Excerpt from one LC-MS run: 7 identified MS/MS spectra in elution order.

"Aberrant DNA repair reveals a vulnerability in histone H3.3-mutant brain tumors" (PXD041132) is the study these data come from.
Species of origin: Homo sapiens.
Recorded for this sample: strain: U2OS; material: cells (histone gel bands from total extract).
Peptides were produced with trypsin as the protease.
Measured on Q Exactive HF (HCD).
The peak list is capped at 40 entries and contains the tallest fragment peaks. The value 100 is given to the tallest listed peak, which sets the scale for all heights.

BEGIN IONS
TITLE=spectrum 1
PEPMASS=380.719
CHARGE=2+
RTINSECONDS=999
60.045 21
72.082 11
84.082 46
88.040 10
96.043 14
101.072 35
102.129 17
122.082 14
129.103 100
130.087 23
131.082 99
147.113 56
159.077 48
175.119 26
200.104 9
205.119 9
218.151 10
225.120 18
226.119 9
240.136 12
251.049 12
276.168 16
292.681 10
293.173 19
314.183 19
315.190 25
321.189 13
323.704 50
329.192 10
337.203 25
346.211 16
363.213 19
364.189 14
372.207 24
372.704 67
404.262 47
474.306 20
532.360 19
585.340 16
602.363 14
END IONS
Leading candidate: SAQKAQK
Chance of being right: 99%
Molecular formula: C31H57N11O11
Assignments:
mz,ion
129.103,y1-H2O
131.082,a2
147.113,y1
159.077,b2
84.082,Imm-K-NH3
101.072,Imm-Q
337.203,y6^2+
372.207,prec-NH3^2+
130.087,y1-NH3
60.045,a1
474.306,y4
293.173,y5-NH3^2+
346.211,y3
585.340,y5-NH3
602.363,y5

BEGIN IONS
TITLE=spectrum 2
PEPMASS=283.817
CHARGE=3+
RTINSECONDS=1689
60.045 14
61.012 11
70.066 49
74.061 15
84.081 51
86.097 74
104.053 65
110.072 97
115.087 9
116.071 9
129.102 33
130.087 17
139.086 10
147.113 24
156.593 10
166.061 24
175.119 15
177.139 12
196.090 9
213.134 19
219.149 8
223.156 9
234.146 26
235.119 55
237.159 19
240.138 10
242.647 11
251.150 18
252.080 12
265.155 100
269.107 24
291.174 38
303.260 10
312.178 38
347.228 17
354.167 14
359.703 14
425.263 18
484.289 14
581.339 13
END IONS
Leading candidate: MHPHLSK
Chance of being right: 99%
Molecular formula: C37H60N12O9S
Assignments:
mz,ion
110.072,Imm-H
86.097,Imm-L/I
104.053,Imm-M
235.119,int. HP
84.081,Imm-K-NH3
70.066,Imm-P
291.174,y5^2+
129.102,y1-H2O
234.146,y2
147.113,y1
269.107,b2
251.150,int. HL
347.228,y3
130.087,y1-NH3
74.061,y1^2+
359.703,y6^2+
60.045,Imm-S
484.289,y4
581.339,y5
242.647,y4^2+
240.138,y6^3+
223.156,int. HL-CO

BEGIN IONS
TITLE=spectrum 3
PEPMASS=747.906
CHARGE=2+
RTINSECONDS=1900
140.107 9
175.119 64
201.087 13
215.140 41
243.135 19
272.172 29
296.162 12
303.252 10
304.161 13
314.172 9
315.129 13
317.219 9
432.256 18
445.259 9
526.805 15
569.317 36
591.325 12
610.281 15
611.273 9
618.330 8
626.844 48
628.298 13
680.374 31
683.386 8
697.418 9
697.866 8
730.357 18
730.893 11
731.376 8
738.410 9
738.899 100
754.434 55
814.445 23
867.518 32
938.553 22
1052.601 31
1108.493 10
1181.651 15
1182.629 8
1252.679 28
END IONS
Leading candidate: EIAENALGKHKER
Chance of being right: 99%
Molecular formula: C63H107N21O21
Assignments:
mz,ion
738.899,prec-H2O^2+
175.119,y1
754.434,y6
626.844,y11^2+
215.140,a2
569.317,y4
867.518,y7
1052.601,y9
1252.679,y11
938.553,y8
243.135,b2
432.256,y3
610.281,b6-H2O
1181.651,y10
526.805,y9^2+
628.298,b6
304.161,y2
315.129,int. AEN
201.087,int. AE
296.162,b3-H2O
591.325,y10^2+
697.418,y5
314.172,b3
611.273,b6-NH3
683.386,y12^2+
618.330,y11-NH3^2+

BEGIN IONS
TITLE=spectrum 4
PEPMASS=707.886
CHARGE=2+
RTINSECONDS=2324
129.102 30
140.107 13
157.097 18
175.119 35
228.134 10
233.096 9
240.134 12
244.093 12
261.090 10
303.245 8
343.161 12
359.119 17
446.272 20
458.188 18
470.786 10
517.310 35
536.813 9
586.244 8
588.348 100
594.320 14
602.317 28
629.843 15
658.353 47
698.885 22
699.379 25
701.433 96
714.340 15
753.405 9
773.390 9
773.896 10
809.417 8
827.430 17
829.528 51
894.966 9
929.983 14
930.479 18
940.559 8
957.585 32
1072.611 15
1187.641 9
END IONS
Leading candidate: VGADDQKIAAGTLR
Chance of being right: 99%
Molecular formula: C59H103N19O21
Assignments:
mz,ion
588.348,y6
701.433,y7
829.528,y8
658.353,y13^2+
175.119,y1
517.310,y5
957.585,y9
129.102,a2
699.379,prec-NH3^2+
698.885,prec-H2O^2+
446.272,y4
458.188,b5
157.097,b2
827.430,b8
359.119,int. DDQ
714.340,b7
629.843,y12^2+
1072.611,y10
594.320,y11^2+
343.161,b4
244.093,int. DQ
228.134,b3
470.786,y9-NH3^2+
1187.641,y11
536.813,y10^2+
586.244,b6
809.417,b8-H2O
940.559,y9-NH3

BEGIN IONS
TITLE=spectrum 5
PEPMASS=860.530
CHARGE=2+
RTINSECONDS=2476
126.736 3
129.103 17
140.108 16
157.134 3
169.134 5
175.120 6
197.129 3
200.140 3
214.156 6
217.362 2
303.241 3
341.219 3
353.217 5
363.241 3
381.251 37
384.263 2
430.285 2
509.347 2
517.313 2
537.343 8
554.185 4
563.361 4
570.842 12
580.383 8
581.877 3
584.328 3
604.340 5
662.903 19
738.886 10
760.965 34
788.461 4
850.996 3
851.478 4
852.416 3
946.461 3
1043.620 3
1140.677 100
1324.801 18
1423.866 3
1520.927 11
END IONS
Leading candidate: KAPVISSTPKLPALAAR
Chance of being right: 90%
Molecular formula: C78H138N22O21
Assignments:
mz,ion
381.251,int. APVI
760.965,y15^2+
662.903,y13^2+
1324.801,y13
1520.927,y15
175.120,y1
353.217,int. PALA
200.140,b2
1423.866,y14
509.347,b5

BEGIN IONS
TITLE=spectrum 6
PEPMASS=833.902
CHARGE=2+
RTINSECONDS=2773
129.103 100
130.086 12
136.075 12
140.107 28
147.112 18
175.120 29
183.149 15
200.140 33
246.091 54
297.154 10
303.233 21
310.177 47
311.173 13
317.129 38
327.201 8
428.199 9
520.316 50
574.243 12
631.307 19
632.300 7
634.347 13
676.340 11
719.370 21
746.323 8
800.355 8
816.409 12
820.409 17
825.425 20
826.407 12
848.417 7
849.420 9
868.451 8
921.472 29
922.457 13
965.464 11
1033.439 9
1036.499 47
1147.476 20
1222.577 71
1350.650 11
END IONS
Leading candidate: MNAKWDTGENPIYK
Chance of being right: 99%
Molecular formula: C74H111N19O23S
Assignments:
mz,ion
129.103,y1-H2O
1222.577,y10
246.091,b2
520.316,y4
310.177,y2
1036.499,y9
317.129,b3
200.140,int. AK
921.472,y8
1147.476,b10
631.307,b5
147.112,y1
820.409,y7
634.347,y5
136.075,Imm-Y
130.086,y1-NH3
574.243,b10^2+
1350.650,y11
1033.439,b9
428.199,b4-NH3
746.323,b6

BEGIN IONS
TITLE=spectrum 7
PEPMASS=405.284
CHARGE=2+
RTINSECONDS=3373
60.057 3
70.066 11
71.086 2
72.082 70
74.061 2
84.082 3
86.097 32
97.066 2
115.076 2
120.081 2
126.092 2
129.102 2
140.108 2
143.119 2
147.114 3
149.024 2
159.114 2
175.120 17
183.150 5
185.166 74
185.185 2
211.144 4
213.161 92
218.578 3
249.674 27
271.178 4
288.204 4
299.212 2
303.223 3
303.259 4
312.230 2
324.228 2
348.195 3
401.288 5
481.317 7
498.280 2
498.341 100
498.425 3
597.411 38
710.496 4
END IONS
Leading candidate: VLVPLLR
Chance of being right: 99%
Molecular formula: C39H72N10O8
Assignments:
mz,ion
498.341,y4
213.161,b2
185.166,a2
72.082,Imm-V
597.411,y5
86.097,Imm-L/I
249.674,y4^2+
175.120,y1
70.066,Imm-P
481.317,y4-NH3
183.150,int. PL-CO
401.288,y3
211.144,int. PL
288.204,y2
710.496,y6
271.178,y2-NH3
312.230,b3
324.228,int. PLL
299.212,y5^2+